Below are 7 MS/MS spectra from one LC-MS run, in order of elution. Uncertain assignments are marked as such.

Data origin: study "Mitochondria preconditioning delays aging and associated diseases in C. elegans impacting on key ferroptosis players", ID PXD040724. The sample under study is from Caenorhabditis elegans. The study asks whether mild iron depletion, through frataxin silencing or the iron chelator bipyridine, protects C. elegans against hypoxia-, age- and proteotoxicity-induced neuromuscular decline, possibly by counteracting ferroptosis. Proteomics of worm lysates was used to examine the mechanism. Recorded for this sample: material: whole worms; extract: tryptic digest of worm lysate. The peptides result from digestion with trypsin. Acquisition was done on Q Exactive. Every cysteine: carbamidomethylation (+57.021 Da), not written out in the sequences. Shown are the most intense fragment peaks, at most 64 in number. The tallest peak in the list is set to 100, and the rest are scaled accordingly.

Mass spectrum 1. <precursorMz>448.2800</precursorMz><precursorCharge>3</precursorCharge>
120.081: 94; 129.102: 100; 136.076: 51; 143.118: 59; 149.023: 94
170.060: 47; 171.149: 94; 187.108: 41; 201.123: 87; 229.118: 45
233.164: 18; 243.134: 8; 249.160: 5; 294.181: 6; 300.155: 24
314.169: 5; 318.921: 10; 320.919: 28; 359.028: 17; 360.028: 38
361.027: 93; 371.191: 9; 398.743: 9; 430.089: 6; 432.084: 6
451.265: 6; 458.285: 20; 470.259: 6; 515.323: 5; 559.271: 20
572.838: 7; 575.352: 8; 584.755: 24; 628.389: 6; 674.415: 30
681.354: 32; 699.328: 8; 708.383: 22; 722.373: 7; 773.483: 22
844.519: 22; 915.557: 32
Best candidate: VVDIAAVVQTAKK with an M+1 precursor
Conf.: strong
Chemical formula: C60H108N16O18 | Intensity explained: 26% | Backbone bonds with an ion: 6 of 12
Peak annotations:
120.081: 94 <?>; 129.102: 100 <y(1)-H2O>; 136.076: 51 <?>; 143.118: 59 <?>; 149.023: 94 <?>
170.060: 47 <?>; 171.149: 94 <a(2)>; 187.108: 41 <?>; 201.123: 87 <?>; 229.118: 45 <?>
233.164: 18 <?>; 243.134: 8 <?>; 249.160: 5 <?>; 294.181: 6 <?>; 300.155: 24 <?>
314.169: 5 <b(3)>; 318.921: 10 <?>; 320.919: 28 <?>; 359.028: 17 <?>; 360.028: 38 <?>
361.027: 93 <?>; 371.191: 9 <?>; 398.743: 9 <?>; 430.089: 6 <?>; 432.084: 6 <?>
451.265: 6 <?>; 458.285: 20 <y(9)^2+>; 470.259: 6 <?>; 515.323: 5 <?>; 559.271: 20 <?>
572.838: 7 <?>; 575.352: 8 <y(5)>; 584.755: 24 <?>; 628.389: 6 <?>; 674.415: 30 <y(6)>
681.354: 32 <?>; 699.328: 8 <?>; 708.383: 22 <?>; 722.373: 7 <?>; 773.483: 22 <y(7)>
844.519: 22 <y(8)>; 915.557: 32 <y(9)>

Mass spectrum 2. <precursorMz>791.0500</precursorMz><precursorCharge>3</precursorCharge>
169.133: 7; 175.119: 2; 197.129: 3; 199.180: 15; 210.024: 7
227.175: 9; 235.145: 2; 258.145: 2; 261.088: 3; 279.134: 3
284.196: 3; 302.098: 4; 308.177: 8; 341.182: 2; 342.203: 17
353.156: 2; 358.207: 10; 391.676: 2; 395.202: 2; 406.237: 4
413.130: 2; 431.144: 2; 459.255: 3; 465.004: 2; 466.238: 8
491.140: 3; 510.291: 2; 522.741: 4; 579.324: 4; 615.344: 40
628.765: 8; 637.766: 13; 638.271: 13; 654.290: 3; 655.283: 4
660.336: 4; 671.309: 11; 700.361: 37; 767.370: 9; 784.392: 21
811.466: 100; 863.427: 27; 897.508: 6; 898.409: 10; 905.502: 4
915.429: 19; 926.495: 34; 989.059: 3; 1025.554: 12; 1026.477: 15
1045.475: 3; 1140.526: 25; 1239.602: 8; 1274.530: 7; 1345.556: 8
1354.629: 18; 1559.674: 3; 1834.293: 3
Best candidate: QARGEELMEDDAVDPVPEITR with an M+1 precursor
Conf.: very strong
Chemical formula: C98H160N28O38S | Intensity explained: 60% | Backbone bonds with an ion: 10 of 20
Peak annotations:
169.133: 7 <internal PV-CO>; 175.119: 2 <y(1)>; 197.129: 3 <internal PV>; 199.180: 15 <?>; 210.024: 7 <?>
227.175: 9 <?>; 235.145: 2 <?>; 258.145: 2 <?>; 261.088: 3 <internal ME>; 279.134: 3 <?>
284.196: 3 <?>; 302.098: 4 <internal DDA>; 308.177: 8 <y(5)^2+>; 341.182: 2 <?>; 342.203: 17 <?>
353.156: 2 <?>; 358.207: 10 <?>; 391.676: 2 <?>; 395.202: 2 <?>; 406.237: 4 <y(7)^2+>
413.130: 2 <?>; 431.144: 2 <?>; 459.255: 3 <?>; 465.004: 2 <?>; 466.238: 8 <?>
491.140: 3 <internal MEDD>; 510.291: 2 <?>; 522.741: 4 <b(9)^2+>; 579.324: 4 <?>; 615.344: 40 <y(5)>
628.765: 8 <b(11)-H2O^2+>; 637.766: 13 <b(11)^2+>; 638.271: 13 <b(11)^2+ iso1>; 654.290: 3 <b(6)-NH3>; 655.283: 4 <?>
660.336: 4 <?>; 671.309: 11 <b(6)>; 700.361: 37 <?>; 767.370: 9 <b(7)-NH3>; 784.392: 21 <b(7)>
811.466: 100 <y(7)>; 863.427: 27 <?>; 897.508: 6 <?>; 898.409: 10 <b(8)-NH3>; 905.502: 4 <?>
915.429: 19 <b(8)>; 926.495: 34 <y(8)>; 989.059: 3 <?>; 1025.554: 12 <y(9)>; 1026.477: 15 <b(9)-H2O>
1045.475: 3 <?>; 1140.526: 25 <?>; 1239.602: 8 <?>; 1274.530: 7 <b(11)>; 1345.556: 8 <b(12)>
1354.629: 18 <?>; 1559.674: 3 <b(14)>; 1834.293: 3 <?>

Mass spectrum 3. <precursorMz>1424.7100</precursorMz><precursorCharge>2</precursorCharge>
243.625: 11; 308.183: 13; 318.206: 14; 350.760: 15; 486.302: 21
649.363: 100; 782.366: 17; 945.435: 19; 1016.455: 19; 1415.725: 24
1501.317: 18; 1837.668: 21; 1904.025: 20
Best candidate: VVTTEDHYAAGGIGEAVSAALADYPTIR with an M+1 precursor
Conf.: weak
Peak annotations:
243.625: 11 <?>; 308.183: 13 <?>; 318.206: 14 <?>; 350.760: 15 <?>; 486.302: 21 <y(4)>
649.363: 100 <y(5)>; 782.366: 17 <b(7)>; 945.435: 19 <b(8)>; 1016.455: 19 <b(9)>; 1415.725: 24 <?>
1501.317: 18 <?>; 1837.668: 21 <?>; 1904.025: 20 <?>

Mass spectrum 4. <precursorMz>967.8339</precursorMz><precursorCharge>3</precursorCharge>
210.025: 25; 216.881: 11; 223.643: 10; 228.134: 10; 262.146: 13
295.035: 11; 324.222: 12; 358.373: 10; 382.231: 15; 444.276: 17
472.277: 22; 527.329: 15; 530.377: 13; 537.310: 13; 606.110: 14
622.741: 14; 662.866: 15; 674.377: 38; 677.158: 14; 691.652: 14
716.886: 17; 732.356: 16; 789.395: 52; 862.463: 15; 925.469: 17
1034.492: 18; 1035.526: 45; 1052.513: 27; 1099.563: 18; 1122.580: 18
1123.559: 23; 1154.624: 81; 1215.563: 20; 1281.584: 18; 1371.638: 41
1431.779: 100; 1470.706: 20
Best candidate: IDHQAVTEASYVGVPVISFVN[+0.9840]TESPLK
Conf.: strong
Chemical formula: C131H205N31O43 | Intensity explained: 49% | Backbone bonds with an ion: 9 of 26
Peak annotations:
210.025: 25 <?>; 216.881: 11 <?>; 223.643: 10 <?>; 228.134: 10 <?>; 262.146: 13 <?>
295.035: 11 <?>; 324.222: 12 <?>; 358.373: 10 <?>; 382.231: 15 <?>; 444.276: 17 <y(4)>
472.277: 22 <?>; 527.329: 15 <?>; 530.377: 13 <?>; 537.310: 13 <?>; 606.110: 14 <?>
622.741: 14 <?>; 662.866: 15 <?>; 674.377: 38 <y(6)>; 677.158: 14 <?>; 691.652: 14 <?>
716.886: 17 <?>; 732.356: 16 <?>; 789.395: 52 <y(7)>; 862.463: 15 <?>; 925.469: 17 <b(18)-NH3^2+>
1034.492: 18 <b(10)-H2O>; 1035.526: 45 <y(9)>; 1052.513: 27 <b(10)>; 1099.563: 18 <?>; 1122.580: 18 <y(10)>
1123.559: 23 <?>; 1154.624: 81 <?>; 1215.563: 20 <b(11)>; 1281.584: 18 <?>; 1371.638: 41 <b(13)>
1431.779: 100 <y(13)>; 1470.706: 20 <b(14)>

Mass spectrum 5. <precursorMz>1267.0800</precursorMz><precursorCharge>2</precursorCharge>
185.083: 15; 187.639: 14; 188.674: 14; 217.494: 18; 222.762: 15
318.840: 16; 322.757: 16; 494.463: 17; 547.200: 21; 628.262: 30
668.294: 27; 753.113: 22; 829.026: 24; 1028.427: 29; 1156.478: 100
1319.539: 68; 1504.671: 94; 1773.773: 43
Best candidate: SEENSVIGNVALYGATSGDCWFR with an M+1 precursor
Conf.: strong
Chemical formula: C109H162N30O38S | Intensity explained: 55% | Backbone bonds with an ion: 6 of 22
Peak annotations:
185.083: 15 <?>; 187.639: 14 <?>; 188.674: 14 <?>; 217.494: 18 <?>; 222.762: 15 <?>
318.840: 16 <?>; 322.757: 16 <?>; 494.463: 17 <?>; 547.200: 21 <b(5)>; 628.262: 30 <b(6)-H2O>
668.294: 27 <y(4)>; 753.113: 22 <?>; 829.026: 24 <?>; 1028.427: 29 <y(8)>; 1156.478: 100 <y(10)>
1319.539: 68 <y(11)>; 1504.671: 94 <?>; 1773.773: 43 <y(16)>

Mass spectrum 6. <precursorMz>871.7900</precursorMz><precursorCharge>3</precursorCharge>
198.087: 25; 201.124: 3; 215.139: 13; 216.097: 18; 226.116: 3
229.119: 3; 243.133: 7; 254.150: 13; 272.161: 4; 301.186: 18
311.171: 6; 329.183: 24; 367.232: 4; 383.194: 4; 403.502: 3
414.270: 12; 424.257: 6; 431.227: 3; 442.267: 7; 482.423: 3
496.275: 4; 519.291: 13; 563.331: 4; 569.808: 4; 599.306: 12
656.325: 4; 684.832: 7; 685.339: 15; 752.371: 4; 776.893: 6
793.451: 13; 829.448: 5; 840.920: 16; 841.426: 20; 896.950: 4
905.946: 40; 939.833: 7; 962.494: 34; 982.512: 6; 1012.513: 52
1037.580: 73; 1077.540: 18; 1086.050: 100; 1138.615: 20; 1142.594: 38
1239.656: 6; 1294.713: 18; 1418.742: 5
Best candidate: GSALLFTIEQALGDNSRFEQFLR with an M+1 precursor
Conf.: strong
Chemical formula: C117H182N32O36 | Intensity explained: 59% | Backbone bonds with an ion: 9 of 22
Peak annotations:
198.087: 25 <b(3)-H2O>; 201.124: 3 <?>; 215.139: 13 <internal TI>; 216.097: 18 <b(3)>; 226.116: 3 <?>
229.119: 3 <?>; 243.133: 7 <internal IE>; 254.150: 13 <internal SAL-H2O>; 272.161: 4 <internal SAL>; 301.186: 18 <a(4)>
311.171: 6 <b(4)-H2O>; 329.183: 24 <b(4)>; 367.232: 4 <?>; 383.194: 4 <?>; 403.502: 3 <?>
414.270: 12 <a(5)>; 424.257: 6 <b(5)-H2O>; 431.227: 3 <?>; 442.267: 7 <b(5)>; 482.423: 3 <?>
496.275: 4 <?>; 519.291: 13 <?>; 563.331: 4 <y(4)>; 569.808: 4 <?>; 599.306: 12 <?>
656.325: 4 <y(10)^2+>; 684.832: 7 <y(11)^2+>; 685.339: 15 <y(11)^2+ iso1>; 752.371: 4 <?>; 776.893: 6 <y(13)^2+>
793.451: 13 <?>; 829.448: 5 <?>; 840.920: 16 <y(14)^2+>; 841.426: 20 <y(14)^2+ iso1>; 896.950: 4 <?>
905.946: 40 <?>; 939.833: 7 <?>; 962.494: 34 <?>; 982.512: 6 <?>; 1012.513: 52 <y(17)^2+>
1037.580: 73 <?>; 1077.540: 18 <y(18)-NH3^2+>; 1086.050: 100 <y(18)^2+>; 1138.615: 20 <?>; 1142.594: 38 <y(19)^2+>
1239.656: 6 <?>; 1294.713: 18 <?>; 1418.742: 5 <?>

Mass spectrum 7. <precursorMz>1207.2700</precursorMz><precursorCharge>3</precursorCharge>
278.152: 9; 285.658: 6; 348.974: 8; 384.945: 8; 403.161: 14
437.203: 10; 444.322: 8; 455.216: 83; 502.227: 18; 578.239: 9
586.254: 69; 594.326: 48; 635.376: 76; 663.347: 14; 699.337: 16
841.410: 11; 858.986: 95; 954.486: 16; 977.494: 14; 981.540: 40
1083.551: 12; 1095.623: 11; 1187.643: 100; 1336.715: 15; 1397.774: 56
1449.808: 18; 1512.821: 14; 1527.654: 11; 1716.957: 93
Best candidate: QSNTLSNLISTCVANDVASMDPIPITNVTGNIMK with an M+1 precursor
Conf.: very weak
Could also be: QSNTLSN[+0.9840]LISTCVANDVASMDPIPITNVTGNIMK, very weak; QSN[+0.9840]TLSNLISTCVANDVASMDPIPITNVTGNIMK, very weak
Peak annotations (top candidate):
278.152: 9 <y(2)>; 285.658: 6 <?>; 348.974: 8 <?>; 384.945: 8 <?>; 403.161: 14 <?>
437.203: 10 <?>; 444.322: 8 <?>; 455.216: 83 <?>; 502.227: 18 <?>; 578.239: 9 <?>
586.254: 69 <?>; 594.326: 48 <y(11)^2+>; 635.376: 76 <?>; 663.347: 14 <y(6)>; 699.337: 16 <?>
841.410: 11 <b(8)-NH3>; 858.986: 95 <?>; 954.486: 16 <b(9)-NH3>; 977.494: 14 <y(9)>; 981.540: 40 <?>
1083.551: 12 <?>; 1095.623: 11 <?>; 1187.643: 100 <y(11)>; 1336.715: 15 <?>; 1397.774: 56 <y(13)>
1449.808: 18 <?>; 1512.821: 14 <y(14)>; 1527.654: 11 <?>; 1716.957: 93 <?>